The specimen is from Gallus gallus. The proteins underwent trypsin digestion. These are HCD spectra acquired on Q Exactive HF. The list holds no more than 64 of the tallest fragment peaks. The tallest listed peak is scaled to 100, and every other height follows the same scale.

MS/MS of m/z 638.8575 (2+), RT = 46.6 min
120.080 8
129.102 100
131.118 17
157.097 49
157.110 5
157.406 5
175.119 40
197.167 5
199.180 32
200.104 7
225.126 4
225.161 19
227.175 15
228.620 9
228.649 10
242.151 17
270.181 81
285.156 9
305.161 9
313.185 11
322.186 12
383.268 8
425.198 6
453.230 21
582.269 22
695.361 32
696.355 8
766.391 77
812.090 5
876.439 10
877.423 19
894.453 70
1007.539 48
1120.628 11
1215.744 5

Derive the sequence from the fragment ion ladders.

Charge 2+ and m/z 638.8575 put the neutral mass of the precursor at 1275.700 Da.

Stepping through the y ions from the C-terminus, beginning from water plus a proton (19.018):
y1 175.119: +156.101 = R
y2 322.186: +147.067 = F
y3 453.230: +131.044 = M
y4 582.269: +129.039 = E
y5 695.361: +113.092 = L/I
y6 766.391: +71.030 = A
y7 894.453: +128.062 = Q
y8 1007.539: +113.086 = L/I
y9 1120.628: +113.089 = L/I
From the last y ion up to MH+: 156.08 = possibly G + V

From the N-terminus, the b series, with one proton (1.007) as its origin:
b ion 157.097: +156.090 = possibly R, or G + V
b ion 270.181: +113.084 = L/I
b ion 383.268: +113.087 = L/I

What the steps support is <156.090>LLQALEMFR; they leave the rest open. I and L are not distinguished.

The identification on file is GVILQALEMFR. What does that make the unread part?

Gap 156.090 -> GV (156.090)
The peptide's calculated mass is 1275.701 Da.

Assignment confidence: near certain
Annotation:
a2	129.102
b3	270.181
y6	766.391
y7	894.453
b2	157.097
y8	1007.539
y1	175.119
y5	695.361
int. IL-CO	199.180
y4	582.269
y3	453.230
y7-NH3	877.423
int. LQ	242.151
int. IL	227.175
y2	322.186
int. LQA	313.185
y9	1120.628
y7-H2O	876.439
y2-NH3	305.161
imm(F)	120.080
b4	383.268
int. QA	200.104
y1-H2O	157.110